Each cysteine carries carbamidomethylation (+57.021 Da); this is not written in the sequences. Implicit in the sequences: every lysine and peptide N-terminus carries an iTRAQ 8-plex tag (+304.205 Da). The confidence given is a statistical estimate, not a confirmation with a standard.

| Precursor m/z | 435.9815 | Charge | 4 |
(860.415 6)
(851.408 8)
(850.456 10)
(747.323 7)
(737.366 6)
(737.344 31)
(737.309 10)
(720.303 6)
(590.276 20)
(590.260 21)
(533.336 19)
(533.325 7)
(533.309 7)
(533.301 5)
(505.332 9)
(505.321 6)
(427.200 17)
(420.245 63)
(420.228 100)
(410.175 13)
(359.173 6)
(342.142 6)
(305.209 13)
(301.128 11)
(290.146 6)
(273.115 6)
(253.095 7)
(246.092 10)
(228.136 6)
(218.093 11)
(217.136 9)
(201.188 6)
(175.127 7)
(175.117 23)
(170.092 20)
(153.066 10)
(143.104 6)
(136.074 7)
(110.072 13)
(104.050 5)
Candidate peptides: {"DLINMLFYHDR": "99%"}
Modified residues: only the fixed ones
Theoretical neutral mass: 1739.8972 Da
Backbone bonds with an ion: 7 of 10
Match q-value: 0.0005
Species: Felis catus
Marked peaks: 175.117 (y1 +R); 290.146 (y2 +D); 427.200 (y3 +H); 590.276 (y4 +Y); 737.344 (y5 +F); 420.245 (b1 +D); 533.325 (b2 +L); 273.115 (y2-NH3); 410.175 (y3-NH3); 720.303 (y5-NH3); 505.332 (a2); 228.136 (internal IN); 246.092 (internal NM); 253.095 (internal HD); 301.128 (internal YH); 359.173 (internal INM); 104.050 (Imm-M); 110.072 (Imm-H); 136.074 (Imm-Y)

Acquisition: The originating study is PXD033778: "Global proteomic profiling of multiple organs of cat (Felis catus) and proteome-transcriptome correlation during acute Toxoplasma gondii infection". Sampled organism(s): Felis catus. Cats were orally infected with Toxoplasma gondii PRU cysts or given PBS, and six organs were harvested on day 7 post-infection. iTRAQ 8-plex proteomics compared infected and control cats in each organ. The sample: time: 7 days post-infection. Protein cleavage by trypsin. The mass spectrometer was TripleTOF 5600.